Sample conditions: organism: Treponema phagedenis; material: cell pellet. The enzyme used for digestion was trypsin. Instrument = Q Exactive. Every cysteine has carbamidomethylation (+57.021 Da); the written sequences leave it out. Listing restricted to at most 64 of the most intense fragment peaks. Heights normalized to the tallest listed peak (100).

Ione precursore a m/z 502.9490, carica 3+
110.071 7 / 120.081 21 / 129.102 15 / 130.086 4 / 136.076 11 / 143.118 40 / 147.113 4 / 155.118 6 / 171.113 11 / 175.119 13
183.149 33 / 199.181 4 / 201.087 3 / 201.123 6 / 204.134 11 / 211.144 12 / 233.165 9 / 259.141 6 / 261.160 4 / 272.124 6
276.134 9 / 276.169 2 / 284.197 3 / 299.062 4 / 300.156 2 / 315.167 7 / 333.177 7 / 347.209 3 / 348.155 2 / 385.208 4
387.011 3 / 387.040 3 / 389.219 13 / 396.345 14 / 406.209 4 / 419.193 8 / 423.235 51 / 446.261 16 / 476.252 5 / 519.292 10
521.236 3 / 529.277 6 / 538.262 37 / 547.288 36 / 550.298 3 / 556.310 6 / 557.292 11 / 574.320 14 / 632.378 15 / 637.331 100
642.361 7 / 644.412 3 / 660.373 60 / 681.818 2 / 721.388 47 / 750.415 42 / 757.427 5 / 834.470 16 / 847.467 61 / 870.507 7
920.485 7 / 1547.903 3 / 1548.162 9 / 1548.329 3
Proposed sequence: KFAEAIPIVDFTR
Reliability: secure
Modified residues: none | Calculated mass: 1505.8242 Da | Explained intensity: 62% | Bonds covered: 10 of 12 | Neutral mass: 1505.825 Da
Explained peaks: 120.081 (imm. F), 175.119 (y1), 183.149 (internal-IP-CO), 201.087 (internal-AE), 211.144 (internal-IP), 259.141 (b2-NH3), 272.124 (internal-AEA), 276.169 (b2), 347.209 (b3), 348.155 (internal-FAE), 385.208 (internal-AEAI), 406.209 (y3-NH3), 419.193 (internal-FAEA), 423.235 (y3), 476.252 (b4), 519.292 (a5), 521.236 (y4-NH3), 529.277 (b5-H2O), 538.262 (y4), 547.288 (b5), 632.378 (a6), 637.331 (y5), 642.361 (b6-H2O), 660.373 (b6), 750.415 (y6), 757.427 (b7), 847.467 (y7), 870.507 (b8)